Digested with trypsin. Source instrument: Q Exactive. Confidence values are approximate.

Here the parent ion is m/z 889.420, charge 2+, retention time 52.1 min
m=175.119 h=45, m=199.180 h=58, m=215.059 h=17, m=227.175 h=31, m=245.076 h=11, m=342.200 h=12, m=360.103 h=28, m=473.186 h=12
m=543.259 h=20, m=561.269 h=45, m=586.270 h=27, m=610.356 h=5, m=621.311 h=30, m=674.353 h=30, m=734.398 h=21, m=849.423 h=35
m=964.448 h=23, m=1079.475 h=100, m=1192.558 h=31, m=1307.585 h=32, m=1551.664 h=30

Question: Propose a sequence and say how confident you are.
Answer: LLDEN[Deamidated]IDDDISC[Carbamidomethyl]AKR, probability 99%

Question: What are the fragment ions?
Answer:
  1079.475 y9
  199.180 a2
  175.119 y1
  849.423 y7
  1307.585 y11
  1192.558 y10
  227.175 b2
  1551.664 y13
  621.311 y5
  360.103 internal-DEN[Deamidated]
  586.270 b5
  964.448 y8
  734.398 y6
  473.186 internal-LDEN[Deamidated]
  342.200 b3
  245.076 internal-DE

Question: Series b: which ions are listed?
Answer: b2, b3 and b5.

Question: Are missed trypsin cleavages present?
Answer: 1 missed: after K14.

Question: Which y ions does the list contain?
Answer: y1, y5, y6, y7, y8, y9, y10, y11 and y13.